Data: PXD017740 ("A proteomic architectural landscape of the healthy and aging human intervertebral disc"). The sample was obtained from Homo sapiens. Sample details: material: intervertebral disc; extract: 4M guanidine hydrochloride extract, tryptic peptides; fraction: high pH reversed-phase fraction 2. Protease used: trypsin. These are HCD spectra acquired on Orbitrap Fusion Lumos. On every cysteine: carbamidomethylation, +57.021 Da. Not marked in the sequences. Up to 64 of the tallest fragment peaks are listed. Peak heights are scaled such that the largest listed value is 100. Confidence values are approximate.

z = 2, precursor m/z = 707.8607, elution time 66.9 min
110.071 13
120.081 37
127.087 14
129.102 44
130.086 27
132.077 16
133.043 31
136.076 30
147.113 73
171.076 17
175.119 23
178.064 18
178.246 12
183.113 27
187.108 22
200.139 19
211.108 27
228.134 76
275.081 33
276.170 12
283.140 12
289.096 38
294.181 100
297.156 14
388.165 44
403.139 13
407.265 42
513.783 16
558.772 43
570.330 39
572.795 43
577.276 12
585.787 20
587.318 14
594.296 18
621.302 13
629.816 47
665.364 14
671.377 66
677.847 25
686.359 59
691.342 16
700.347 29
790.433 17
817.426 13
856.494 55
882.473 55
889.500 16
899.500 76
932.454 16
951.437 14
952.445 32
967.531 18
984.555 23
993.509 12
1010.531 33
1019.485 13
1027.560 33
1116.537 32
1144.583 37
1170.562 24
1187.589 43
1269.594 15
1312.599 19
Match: INCQGK(carb)TYLFK (0.90)
Modifications: carbamylation on K6 | Elemental formula: C63H99N17O18S | Error: -0.4 ppm | Intensity explained: 55% | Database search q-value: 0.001 | Neutral mass: 1413.707 Da
Ion assignments: y_2 at 294.181, b_2 at 228.134, y_7 at 899.500, y_1 at 147.113, y_5 at 671.377, y_7-NH3 at 882.473, b_3 at 388.165, y_1-H2O at 129.102, y_9 at 1187.589, y_3 at 407.265, y_4 at 570.330, internal CQ at 289.096, imm. F at 120.081, internal NC at 275.081, y_8-NH3 at 1010.531, y_8 at 1027.560, imm. C(cam) at 133.043, imm. Y at 136.076, b_2-NH3 at 211.108, y_1-NH3 at 130.086, y_9-NH3 at 1170.562, y_9-NH3++ at 585.787, a_2 at 200.139, y_9++ at 594.296, internal NCQ at 403.139, y_2-H2O at 276.170